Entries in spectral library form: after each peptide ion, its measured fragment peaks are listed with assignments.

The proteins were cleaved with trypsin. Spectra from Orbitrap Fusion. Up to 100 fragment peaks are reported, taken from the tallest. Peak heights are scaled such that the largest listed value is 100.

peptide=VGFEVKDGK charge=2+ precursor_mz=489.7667
102.05 5 immonium E
120.08 60 immonium F
129.10 54 a2+
130.09 14 y1-NH3+
136.08 11
143.12 2
147.11 15 y1+
157.10 26 b2+
169.10 2
173.06 2 internal DG
173.09 2
173.13 3
173.43 13
175.12 4
177.10 17 internal GF-CO
186.12 16 y2-H2O+
187.11 7 y2-NH3+
204.13 100 y2+
205.10 10 internal GF
214.12 10
228.17 5 internal VK
230.11 2
235.14 6
240.13 2
244.13 3 internal KD
249.12 8 internal FE-CO
258.14 8
259.14 6
276.16 16
277.12 15 internal FE
277.66 2
278.12 2
301.15 3 y3-H2O+
304.16 13 b3+
319.16 22 y3+
325.19 3
329.18 6 y6-H2O++
334.14 12 internal GFE
338.19 5 y6++
342.18 5
343.16 5
343.20 4 internal VKD
376.19 2 internal FEV
385.21 2
393.71 2
402.71 4 y7-H2O++
405.21 7 a4+
406.22 2
410.14 2
411.72 67 y7++
414.22 3
415.20 3 b4-H2O+
422.71 2
428.20 6
429.24 6 y4-H2O+
431.23 5 y8-H2O++
433.21 20 b4+
436.21 2
436.73 3
440.23 92 y8++
447.25 26 y4+
453.91 3
454.23 7
472.24 17 internal EVKD
480.76 9 precursor-H2O++
481.26 10 precursor-H2O++ isotope
481.69 3
504.28 6 a5+
528.31 8 y5-H2O+
532.28 7 b5+
546.32 50 y5+
573.26 7
574.25 2
583.26 3
603.30 2
603.79 4
605.82 3
619.31 11
636.84 5
639.34 2
653.33 3
657.35 14 y6-H2O+
658.35 5
660.37 3 b6+
669.34 3
675.36 51 y6+
676.35 24
677.33 7
683.36 3
694.34 3
733.34 3
751.36 2
757.38 11 b7-H2O+
775.39 34 b7+
804.42 3 y7-H2O+
822.43 31 y7+
832.41 3 b8+
850.43 3
861.44 8 y8-H2O+
879.45 67 y8+
Assignment confidence: 99%